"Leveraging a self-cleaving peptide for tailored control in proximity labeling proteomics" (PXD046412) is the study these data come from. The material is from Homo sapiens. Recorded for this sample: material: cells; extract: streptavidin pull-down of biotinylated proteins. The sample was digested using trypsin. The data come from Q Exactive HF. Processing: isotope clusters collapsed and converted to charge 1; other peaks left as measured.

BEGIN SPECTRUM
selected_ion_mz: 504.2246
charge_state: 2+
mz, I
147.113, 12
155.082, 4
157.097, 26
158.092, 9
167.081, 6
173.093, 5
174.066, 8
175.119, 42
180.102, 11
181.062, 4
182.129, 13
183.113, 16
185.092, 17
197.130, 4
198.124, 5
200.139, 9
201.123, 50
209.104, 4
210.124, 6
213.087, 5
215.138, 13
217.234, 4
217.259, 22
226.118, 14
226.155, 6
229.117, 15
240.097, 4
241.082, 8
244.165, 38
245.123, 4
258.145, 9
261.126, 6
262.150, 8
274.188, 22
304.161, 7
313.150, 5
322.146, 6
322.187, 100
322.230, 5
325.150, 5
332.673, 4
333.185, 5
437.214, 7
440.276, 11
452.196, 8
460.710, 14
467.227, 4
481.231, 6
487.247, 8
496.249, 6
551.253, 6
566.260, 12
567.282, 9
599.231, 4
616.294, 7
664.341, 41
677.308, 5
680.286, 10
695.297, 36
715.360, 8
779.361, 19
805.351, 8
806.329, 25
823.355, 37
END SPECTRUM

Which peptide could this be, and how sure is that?
SPQEEDFR
Reliability: 99%
Other possibilities: none in contention

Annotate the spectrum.
ion	m/z
a2	157.097
y1-NH3	158.092
b2-H2O	167.081
y1	175.119
b2	185.092
int(PQ-CO)	198.124
int(PQ)	226.118
b3	313.150
y2	322.187
y3	437.214
y7-NH3++	452.196
y7++	460.710
y4	566.260
int(PQEED)	599.231
y5	695.297
y6-H2O	805.351
y6-NH3	806.329
y6	823.355

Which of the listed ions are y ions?
y1, y2, y3, y4, y5, y6 and y7.